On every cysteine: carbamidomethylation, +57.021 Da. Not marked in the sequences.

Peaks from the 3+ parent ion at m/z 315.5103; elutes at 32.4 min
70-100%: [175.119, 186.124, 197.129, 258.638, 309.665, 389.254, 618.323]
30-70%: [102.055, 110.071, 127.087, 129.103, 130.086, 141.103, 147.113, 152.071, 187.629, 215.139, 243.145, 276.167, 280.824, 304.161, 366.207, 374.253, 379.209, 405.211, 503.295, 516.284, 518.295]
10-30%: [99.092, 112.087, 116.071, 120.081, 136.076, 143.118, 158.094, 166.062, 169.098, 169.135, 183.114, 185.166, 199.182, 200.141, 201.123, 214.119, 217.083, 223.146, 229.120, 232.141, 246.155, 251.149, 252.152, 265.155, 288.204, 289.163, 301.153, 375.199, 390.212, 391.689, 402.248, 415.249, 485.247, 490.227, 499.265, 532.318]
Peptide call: NVLDEARK - 0.99
Mods: none; Chemical formula: C39H69N13O14; Error: +0.4 ppm; Intensity explained: 33%; Cleavages seen: 5 of 7; Taxon: Bombyx mori; Measured neutral mass: 943.509 Da
Assigned peaks:
mz,ion
102.055,imm(E)
112.087,imm(R-NH3)
129.103,y1-H2O
130.086,y1-NH3
147.113,y1
186.124,a2
187.629,y3++
214.119,b2
243.145,y4-H2O++
252.152,y4++
301.153,y5-NH3++
309.665,y5++
366.207,y6++
374.253,y3
503.295,y4
618.323,y5

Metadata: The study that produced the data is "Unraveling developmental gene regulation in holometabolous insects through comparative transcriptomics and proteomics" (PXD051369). Derived from Bombyx mori. Recorded for this sample: material: whole animal; time: pupa, day 3 post-pupation; stage: pupa. Digested with trypsin. Mass spectrometer: Orbitrap Exploris 480. Fragmentation method: HCD.